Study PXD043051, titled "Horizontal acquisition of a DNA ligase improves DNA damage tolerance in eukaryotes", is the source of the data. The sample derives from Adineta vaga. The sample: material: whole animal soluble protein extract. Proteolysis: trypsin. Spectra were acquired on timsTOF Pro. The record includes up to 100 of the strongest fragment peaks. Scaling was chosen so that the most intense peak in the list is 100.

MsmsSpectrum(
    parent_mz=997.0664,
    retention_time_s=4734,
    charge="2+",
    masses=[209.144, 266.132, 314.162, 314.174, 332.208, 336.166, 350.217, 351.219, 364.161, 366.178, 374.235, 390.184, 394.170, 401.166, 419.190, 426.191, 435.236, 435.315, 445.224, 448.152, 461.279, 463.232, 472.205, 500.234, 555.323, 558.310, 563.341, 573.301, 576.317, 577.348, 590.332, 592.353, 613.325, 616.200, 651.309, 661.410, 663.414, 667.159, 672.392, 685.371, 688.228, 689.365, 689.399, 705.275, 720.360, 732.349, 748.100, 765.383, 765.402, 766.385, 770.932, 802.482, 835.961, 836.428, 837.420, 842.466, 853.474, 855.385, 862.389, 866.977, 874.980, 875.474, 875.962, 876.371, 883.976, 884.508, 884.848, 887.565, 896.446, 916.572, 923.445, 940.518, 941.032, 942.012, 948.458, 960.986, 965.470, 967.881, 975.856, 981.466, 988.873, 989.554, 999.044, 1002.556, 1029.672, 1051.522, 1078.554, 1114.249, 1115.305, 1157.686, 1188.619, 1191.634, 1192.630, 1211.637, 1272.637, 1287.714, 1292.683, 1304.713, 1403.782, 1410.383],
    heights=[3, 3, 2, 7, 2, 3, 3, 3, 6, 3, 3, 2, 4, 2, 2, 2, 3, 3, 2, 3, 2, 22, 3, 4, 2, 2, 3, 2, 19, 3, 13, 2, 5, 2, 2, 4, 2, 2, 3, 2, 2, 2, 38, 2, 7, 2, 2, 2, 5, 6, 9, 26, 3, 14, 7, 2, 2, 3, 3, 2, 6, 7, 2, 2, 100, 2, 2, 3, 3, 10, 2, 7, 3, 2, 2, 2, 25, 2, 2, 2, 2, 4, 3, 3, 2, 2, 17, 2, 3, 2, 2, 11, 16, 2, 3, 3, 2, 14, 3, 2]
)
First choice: IIPEHVIILEASNEFLR
Assignment confidence: almost certain, 99%
Formula: C92H149N23O26
Intensity explained: 63%
Precursor neutral mass: 1992.118 Da
Order taken from the database: P3-E4, S12-F15, L16-R17
What each peak is: int. HVI = 350.217, int. PEH = 364.161, int. EHV = 366.178, int. PEHV = 463.232, int. PEHVI = 576.317, b5+ = 590.332, b6+ = 689.399, y6+ = 765.383, y13++ = 770.932, b7+ = 802.482, y7+ = 836.428, b15++ = 853.474, y15-H2O++ = 874.980, y15-NH3++ = 875.474, y15++ = 883.976, y16++ = 940.518, y8-NH3+ = 948.458, y8+ = 965.470, y9+ = 1078.554, b10+ = 1157.686, y10+ = 1191.634, y10+ 13C = 1192.630, y11-NH3+ = 1287.714, y11+ = 1304.713, y12+ = 1403.782